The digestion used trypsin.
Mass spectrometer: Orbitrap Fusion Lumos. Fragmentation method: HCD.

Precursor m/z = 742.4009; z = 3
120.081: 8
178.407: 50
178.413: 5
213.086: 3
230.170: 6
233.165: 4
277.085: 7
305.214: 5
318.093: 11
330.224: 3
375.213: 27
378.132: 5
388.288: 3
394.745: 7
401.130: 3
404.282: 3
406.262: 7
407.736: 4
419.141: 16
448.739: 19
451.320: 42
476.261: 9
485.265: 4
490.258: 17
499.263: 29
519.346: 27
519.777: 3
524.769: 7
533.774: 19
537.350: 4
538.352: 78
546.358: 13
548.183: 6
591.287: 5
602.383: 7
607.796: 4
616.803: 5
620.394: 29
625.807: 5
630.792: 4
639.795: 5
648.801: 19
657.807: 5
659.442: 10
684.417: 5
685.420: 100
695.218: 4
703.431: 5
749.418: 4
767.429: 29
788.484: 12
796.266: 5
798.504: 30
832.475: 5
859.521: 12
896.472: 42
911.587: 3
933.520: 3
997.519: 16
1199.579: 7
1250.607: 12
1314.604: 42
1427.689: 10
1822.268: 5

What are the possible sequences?
(+304.21)-TITM(+15.99)ETSDDLLFSK(+304.21) (prob. 0.99)

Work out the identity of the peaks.
y3 = 685.420, y2 = 538.352, b5 = 896.472, y1 = 451.320, b9 = 1314.604, y4 = 798.504, b3 = 620.394, b4 = 767.429, b2 = 519.346, b6 = 997.519, int(TSDD) = 419.141, b9-CH4SO = 1250.607, int(SDD) = 318.093, b10 = 1427.689, immonium F = 120.081, b8 = 1199.579, b1 = 406.262, int(M(+15.99)E) = 277.085, b3-H2O = 602.383, intact tag = 305.214, int(TM(+15.99)E) = 378.132, b5-CH4SO = 832.475, b4-CH4SO = 703.431, b4-H2O = 749.418, b6-CH4SO = 933.520, y5 = 911.587

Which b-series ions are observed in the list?
b1, b2, b3, b4, b5, b6, b8, b9 and b10.

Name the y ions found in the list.
y1, y2, y3, y4 and y5.